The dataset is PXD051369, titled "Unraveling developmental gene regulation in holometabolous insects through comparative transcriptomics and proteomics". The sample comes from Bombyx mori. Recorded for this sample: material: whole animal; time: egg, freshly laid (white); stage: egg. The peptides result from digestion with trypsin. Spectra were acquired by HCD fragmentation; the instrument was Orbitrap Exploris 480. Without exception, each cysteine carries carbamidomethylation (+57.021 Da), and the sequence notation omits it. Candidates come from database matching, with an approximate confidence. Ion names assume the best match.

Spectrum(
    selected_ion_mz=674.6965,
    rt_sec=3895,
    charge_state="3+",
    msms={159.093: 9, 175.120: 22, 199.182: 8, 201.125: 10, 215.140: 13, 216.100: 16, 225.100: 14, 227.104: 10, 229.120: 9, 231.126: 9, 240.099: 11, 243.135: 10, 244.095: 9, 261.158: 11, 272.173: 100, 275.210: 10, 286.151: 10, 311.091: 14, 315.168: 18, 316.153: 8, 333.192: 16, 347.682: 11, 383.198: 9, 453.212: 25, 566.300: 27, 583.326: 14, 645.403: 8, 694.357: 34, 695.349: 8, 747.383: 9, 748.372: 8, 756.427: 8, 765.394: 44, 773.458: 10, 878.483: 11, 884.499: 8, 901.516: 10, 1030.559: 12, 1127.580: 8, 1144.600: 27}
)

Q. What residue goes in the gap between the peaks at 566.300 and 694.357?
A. The gap comes to 128.057. The residue that fits is glutamine (Q), residue mass 128.059.

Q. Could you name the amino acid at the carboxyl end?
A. The residue is lysine (K).

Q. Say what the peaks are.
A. y2+ +KK at 275.210 | y5+ +EQL at 645.403 | y6+ +Q at 773.458 | y7+ +Q at 901.516 | y8+ +E at 1030.559 | y9+ +N at 1144.600 | b2+ +HS at 225.100 | b4+ +LD at 453.212 | b5+ +L at 566.300 | b6+ +Q at 694.357 | b6++ at 347.682 | b7+ +A at 765.394 | b7++ at 383.198 | b8+ +L at 878.483 | y6-NH3+ at 756.427 | y9-NH3+ at 1127.580 | b7-H2O+ at 747.383 | b7-NH3+ at 748.372 | internal-SL at 201.125 | internal-NE-CO at 216.100 | internal-LD at 229.120 | internal-NE at 244.095 | internal-SLD at 316.153

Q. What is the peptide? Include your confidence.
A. HSLDLQALNEQQEQLKK
ID confidence: 99%

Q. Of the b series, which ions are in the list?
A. b2, b4, b5, b6, b7 and b8.

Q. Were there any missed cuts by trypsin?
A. Total missed: 1 (after K16).